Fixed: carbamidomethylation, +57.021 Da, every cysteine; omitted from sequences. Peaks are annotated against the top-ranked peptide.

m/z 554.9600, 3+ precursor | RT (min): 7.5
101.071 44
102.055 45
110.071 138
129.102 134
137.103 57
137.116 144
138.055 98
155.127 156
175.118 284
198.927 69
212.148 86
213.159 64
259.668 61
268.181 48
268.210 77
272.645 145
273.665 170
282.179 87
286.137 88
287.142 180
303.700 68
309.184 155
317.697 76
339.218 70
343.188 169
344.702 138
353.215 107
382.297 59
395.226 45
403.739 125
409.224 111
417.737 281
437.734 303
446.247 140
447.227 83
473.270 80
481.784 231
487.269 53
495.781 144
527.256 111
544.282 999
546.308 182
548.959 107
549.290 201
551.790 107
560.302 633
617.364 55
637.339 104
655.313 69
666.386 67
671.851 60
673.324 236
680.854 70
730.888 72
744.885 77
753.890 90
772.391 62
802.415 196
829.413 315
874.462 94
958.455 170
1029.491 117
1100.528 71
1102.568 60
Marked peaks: 175.118 y1 +R; 447.227 y4 +GSQ; 544.282 y5 +P; 272.645 y5++; 673.324 y6 +E; 772.391 y7 +V; 829.413 y8 +G; 958.455 y9 +E; 1029.491 y10 +A; 1100.528 y11 +A; 753.890 y14++ +RLH; 282.179 b4++; 317.697 b5++ +A; 353.215 b6++ +A; 417.737 b7++ +E; 446.247 b8++ +G; 495.781 b9++ +V; 560.302 b10++ +E; 637.339 b12++ +PG; 680.854 b13++ +S; 744.885 b14++ +Q; 527.256 y5-NH3; 655.313 y6-H2O; 273.665 b4-NH3++; 617.364 b5-NH3; 309.184 b5-NH3++; 344.702 b6-NH3++; 409.224 b7-NH3++; 874.462 b8-NH3; 437.734 b8-NH3++; 487.269 b9-NH3++; 1102.568 b10-NH3; 551.790 b10-NH3++; 671.851 b13-H2O++; 548.959 precursor-H2O+++; 549.290 precursor-NH3+++; 286.137 internal EGV; 101.071 imm Q; 102.055 imm E; 110.071 imm H
Match: RRLHAAEGVEPGSQR (confidence 99%)
Theoretical neutral mass: 1661.8710 Da | Backbone bonds with an ion: 12 of 14 | Source protein: Ubiquitin domain-containing protein 2 (UBTD2, Q8WUN7) | Protein positions: 179-193 | Species: Homo sapiens | Order not shown by the fragments: R2-H4

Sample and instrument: Species: Homo sapiens. Sample details: strain: HEK293; material: cells; extract: total proteome; method: SILAC labelling; fraction: 09. Peptides were produced with trypsin as the protease. Fragmentation type: HCD.